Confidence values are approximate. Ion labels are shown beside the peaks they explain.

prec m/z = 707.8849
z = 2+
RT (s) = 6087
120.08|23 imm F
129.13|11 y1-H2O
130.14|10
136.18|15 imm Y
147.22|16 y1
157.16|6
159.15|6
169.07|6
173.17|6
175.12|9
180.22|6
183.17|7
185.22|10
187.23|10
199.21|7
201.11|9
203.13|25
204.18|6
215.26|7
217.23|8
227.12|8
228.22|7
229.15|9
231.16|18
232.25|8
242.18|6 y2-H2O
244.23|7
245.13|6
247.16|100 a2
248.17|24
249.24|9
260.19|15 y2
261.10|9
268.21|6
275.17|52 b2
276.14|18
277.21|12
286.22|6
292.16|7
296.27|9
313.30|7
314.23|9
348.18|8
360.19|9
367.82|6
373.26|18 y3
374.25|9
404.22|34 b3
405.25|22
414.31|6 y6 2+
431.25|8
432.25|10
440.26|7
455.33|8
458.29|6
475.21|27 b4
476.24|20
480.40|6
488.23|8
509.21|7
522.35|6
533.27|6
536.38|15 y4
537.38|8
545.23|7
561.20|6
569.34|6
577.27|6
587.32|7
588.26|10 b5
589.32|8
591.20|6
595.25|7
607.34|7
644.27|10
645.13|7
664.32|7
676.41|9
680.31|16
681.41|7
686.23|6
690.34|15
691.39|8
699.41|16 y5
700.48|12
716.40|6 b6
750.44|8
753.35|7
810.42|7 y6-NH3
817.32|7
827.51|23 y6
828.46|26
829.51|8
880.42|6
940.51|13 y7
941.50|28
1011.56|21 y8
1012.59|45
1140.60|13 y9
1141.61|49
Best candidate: (+26.02)-TFEAIQYYLLK - 80%
Measured neutral mass: 1413.755 Da

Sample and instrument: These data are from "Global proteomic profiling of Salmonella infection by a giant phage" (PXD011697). Source organism: Salmonella phage SPN3US. Experimental condition: material: cells; medium: M9CA medium with glucose. Digestion protease: trypsin. MS instrument: Orbitrap Fusion Lumos. Fragment masses are of low resolution, good to about 0.5 m/z.